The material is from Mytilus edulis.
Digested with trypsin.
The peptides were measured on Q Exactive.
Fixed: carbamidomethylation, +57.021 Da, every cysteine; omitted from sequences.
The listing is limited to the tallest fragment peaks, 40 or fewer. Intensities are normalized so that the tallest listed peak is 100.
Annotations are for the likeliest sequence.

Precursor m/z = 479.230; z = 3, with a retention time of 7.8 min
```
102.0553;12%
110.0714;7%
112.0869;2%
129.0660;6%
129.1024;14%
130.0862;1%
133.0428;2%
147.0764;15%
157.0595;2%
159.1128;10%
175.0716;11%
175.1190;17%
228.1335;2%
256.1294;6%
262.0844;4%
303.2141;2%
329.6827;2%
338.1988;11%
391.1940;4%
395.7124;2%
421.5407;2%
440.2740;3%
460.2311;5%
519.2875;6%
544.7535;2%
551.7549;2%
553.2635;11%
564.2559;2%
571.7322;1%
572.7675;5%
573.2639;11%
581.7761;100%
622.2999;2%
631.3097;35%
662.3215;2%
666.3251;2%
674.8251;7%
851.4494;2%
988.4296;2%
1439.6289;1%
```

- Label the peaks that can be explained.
  175.1190 [y1+] | 391.1940 [y3+] | 519.2875 [y4+] | 338.1988 [y5++] | 395.7124 [y6++] | 460.2311 [y7++] | 553.2635 [y9++] | 581.7761 [y10++] | 631.3097 [y11++] | 674.8251 [y12++] | 175.0716 [b2+] | 329.6827 [y5-NH3++] | 544.7535 [y9-NH3++] | 572.7675 [y10-H2O++] | 573.2639 [y10-NH3++] | 622.2999 [y11-H2O++] | 157.0595 [b2-H2O+] | 256.1294 [b3-H2O+] | 147.0764 [a2+] | 102.0553 [imm E] | 112.0869 [imm R-NH3]

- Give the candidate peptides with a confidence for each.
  {"SSVGGEEDRKSER": "firm"}

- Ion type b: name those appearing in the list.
  b2.

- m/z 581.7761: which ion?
  The peak at m/z 581.7761 is y10++: the last 10 residues (GGEEDRKSER), charge 2+.